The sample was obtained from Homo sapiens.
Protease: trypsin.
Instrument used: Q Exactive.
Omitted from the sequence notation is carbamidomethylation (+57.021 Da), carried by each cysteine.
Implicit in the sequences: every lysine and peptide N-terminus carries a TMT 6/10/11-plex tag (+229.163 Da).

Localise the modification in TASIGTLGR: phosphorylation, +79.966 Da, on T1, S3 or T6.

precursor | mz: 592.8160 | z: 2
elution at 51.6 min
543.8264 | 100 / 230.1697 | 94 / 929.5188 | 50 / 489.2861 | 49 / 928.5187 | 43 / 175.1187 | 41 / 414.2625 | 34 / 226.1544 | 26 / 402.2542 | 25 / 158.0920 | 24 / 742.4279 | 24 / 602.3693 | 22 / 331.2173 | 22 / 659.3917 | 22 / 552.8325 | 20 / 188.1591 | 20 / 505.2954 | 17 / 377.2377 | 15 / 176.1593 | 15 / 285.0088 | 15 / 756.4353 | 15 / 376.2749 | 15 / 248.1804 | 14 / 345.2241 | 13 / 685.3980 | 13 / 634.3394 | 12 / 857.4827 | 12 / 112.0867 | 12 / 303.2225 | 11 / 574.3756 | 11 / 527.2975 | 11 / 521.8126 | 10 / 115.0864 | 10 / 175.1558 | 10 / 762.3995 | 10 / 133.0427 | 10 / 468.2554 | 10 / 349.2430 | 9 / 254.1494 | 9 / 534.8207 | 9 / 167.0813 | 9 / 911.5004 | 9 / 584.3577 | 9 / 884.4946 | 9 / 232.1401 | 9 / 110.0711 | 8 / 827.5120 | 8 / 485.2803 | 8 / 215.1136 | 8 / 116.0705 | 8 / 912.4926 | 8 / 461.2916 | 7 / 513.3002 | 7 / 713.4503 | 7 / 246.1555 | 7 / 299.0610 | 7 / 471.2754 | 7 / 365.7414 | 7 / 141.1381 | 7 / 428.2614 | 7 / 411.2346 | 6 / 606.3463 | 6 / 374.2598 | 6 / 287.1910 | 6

TASIGT(ph)LGR, modified at T6. Supporting ion data: b3 at 489.2861, b4 at 602.3693 and b5 at 659.3917. Fit: T6, not S3. b2 at 402.2542, b3 at 489.2861 and b4 at 602.3693: consistent with T6, not with T1.

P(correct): 0.99
Annotated peaks:
  112.0867 imm(R-NH3)
  158.0920 y1-NH3
  175.1187 y1
  215.1136 y2-NH3
  230.1697 cleaved tag
  232.1401 y2
  303.2225 a1
  331.2173 b1
  345.2241 y3
  374.2598 a2
  402.2542 b2
  428.2614 y4-H3PO4
  461.2916 a3
  471.2754 b3-H2O
  485.2803 y5-H3PO4
  489.2861 b3
  543.8264 prec-H3PO4 2+
  574.3756 a4
  584.3577 b4-H2O
  602.3693 b4
  659.3917 b5
  685.3980 y7-H3PO4
  742.4279 b6-H3PO4
  756.4353 y8-H3PO4